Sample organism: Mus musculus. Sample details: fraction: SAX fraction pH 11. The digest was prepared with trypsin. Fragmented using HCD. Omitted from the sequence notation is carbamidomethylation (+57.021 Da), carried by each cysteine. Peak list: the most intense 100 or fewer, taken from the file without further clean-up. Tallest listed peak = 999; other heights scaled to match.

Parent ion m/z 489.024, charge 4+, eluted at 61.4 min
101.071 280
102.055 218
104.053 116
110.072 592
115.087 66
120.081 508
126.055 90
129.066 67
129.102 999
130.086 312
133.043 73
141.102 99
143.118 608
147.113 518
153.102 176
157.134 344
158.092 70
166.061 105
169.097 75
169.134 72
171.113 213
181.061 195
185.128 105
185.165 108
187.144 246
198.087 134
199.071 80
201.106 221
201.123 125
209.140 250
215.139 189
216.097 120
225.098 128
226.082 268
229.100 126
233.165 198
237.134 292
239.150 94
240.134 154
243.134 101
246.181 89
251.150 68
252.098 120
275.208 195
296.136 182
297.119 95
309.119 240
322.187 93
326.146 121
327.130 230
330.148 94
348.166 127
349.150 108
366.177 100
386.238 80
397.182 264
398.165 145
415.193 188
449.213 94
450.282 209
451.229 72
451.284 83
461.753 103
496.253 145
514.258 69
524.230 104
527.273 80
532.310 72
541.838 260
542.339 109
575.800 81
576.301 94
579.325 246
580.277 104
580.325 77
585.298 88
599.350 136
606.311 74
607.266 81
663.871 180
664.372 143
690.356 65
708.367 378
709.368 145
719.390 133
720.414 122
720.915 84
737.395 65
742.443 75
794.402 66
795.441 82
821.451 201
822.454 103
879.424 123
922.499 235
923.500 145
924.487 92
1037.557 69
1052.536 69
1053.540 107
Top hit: QSQAVIEDARLPLEQKK
Match probability: 99%
Modifications: none | Formula: C84H145N25O28 | Calculated monoisotopic mass: 1952.0691 Da | Share of listed intensity explained: 32% | Neutral mass: 1952.067 Da | Order not fixed by the main ion series: Q1-S2, Q3-A4, A9-L11, P12-L13, E14-Q15
Labelled peaks: 101.071 is a1+ | 102.055 is imm. E | 129.102 is y1-H2O+ | 130.086 is y1-NH3+ | 147.113 is y1+ | 198.087 is b2-H2O+ | 199.071 is b2-NH3+ | 216.097 is b2+ | 275.208 is y2+ | 326.146 is b3-H2O+ | 327.130 is b3-NH3+ | 386.238 is y3-NH3+ | 397.182 is b4-H2O+ | 398.165 is b4-NH3+ | 415.193 is b4+ | 496.253 is b5-H2O+ | 514.258 is b5+ | 532.310 is y4+ | 541.838 is y9++ | 542.339 is y9++ isotope | 599.350 is y10++ | 663.871 is y11++ | 664.372 is y11++ isotope | 720.414 is y12++ | 720.915 is y12++ isotope | 742.443 is y6+